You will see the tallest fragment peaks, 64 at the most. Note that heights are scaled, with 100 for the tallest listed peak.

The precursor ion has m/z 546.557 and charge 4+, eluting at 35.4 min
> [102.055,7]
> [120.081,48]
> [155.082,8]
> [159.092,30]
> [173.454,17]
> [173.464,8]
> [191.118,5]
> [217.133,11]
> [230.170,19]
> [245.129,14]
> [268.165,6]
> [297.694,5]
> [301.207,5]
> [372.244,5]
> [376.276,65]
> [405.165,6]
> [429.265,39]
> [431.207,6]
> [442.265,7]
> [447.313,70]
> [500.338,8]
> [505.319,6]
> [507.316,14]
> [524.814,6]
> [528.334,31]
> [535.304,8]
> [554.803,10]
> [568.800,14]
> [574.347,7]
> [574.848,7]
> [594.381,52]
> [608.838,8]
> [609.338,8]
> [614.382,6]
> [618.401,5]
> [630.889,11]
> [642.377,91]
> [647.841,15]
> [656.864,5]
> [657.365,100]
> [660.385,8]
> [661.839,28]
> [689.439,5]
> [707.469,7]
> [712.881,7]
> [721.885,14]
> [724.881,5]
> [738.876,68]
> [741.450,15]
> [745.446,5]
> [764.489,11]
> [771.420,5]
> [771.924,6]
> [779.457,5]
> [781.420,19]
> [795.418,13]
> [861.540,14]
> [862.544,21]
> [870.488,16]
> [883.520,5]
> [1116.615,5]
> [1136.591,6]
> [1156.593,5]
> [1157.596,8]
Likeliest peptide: none found

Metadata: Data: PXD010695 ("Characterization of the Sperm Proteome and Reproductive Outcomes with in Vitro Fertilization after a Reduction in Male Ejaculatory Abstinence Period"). The specimen is from Homo sapiens. Sample conditions: material: sperm from semen; clinical group: normal. The enzyme used for digestion was trypsin. How were the spectra acquired? On Orbitrap Fusion, using HCD.